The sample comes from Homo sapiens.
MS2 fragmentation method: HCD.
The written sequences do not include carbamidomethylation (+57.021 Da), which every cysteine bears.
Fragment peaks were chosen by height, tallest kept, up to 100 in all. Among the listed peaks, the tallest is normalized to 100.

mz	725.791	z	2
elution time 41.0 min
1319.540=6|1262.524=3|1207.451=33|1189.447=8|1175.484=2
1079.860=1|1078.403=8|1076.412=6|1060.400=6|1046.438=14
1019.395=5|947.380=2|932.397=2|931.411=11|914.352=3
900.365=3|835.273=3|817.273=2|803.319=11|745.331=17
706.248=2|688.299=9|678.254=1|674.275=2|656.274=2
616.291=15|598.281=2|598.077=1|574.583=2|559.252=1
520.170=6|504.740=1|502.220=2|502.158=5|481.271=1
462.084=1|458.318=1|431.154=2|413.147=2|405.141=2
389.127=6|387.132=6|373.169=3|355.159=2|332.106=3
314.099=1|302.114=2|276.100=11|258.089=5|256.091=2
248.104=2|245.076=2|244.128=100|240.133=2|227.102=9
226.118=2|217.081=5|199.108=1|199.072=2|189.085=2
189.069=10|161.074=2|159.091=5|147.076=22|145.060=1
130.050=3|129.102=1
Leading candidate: MGSEDWEKDEPQ (99%)
PTMs: none
Molecular formula: C60H87N15O25S
Share of listed intensity explained: 85%
Backbone bonds with an ion: 10 of 11
Protein match: Interleukin-37 (IL37, Q9NZH6)
Precursor neutral mass: 1449.567 Da
Annotation: 130.05 -> y1-NH3, 145.06 -> int GS, 147.08 -> y1, 159.09 -> Imm-W, 161.07 -> a2, 189.07 -> b2, 189.09 -> int SE-CO, 199.07 -> int SE-H2O, 217.08 -> int SE, 226.12 -> y2-H2O, 227.10 -> y2-NH3, 244.13 -> y2, 245.08 -> int ED, 248.10 -> a3, 258.09 -> b3-H2O, 276.10 -> b3, 302.11 -> int DW, 314.10 -> int SED-H2O, 332.11 -> int SED, 355.16 -> y3-H2O, 373.17 -> y3, 387.13 -> b4-H2O, 389.13 -> int GSED, 405.14 -> b4, 413.15 -> int EDW-H2O, 431.15 -> int EDW, 502.16 -> b5-H2O, 520.17 -> b5, 559.25 -> int DWEK, 598.28 -> y5-H2O, 616.29 -> y5, 678.25 -> a6, 706.25 -> b6, 745.33 -> y6, 817.27 -> b7-H2O, 931.41 -> y7, 1046.44 -> y8, 1060.40 -> b9-H2O, 1078.40 -> b9, 1175.48 -> y9, 1189.45 -> b10-H2O, 1207.45 -> b10, 1262.52 -> y10, 1319.54 -> y11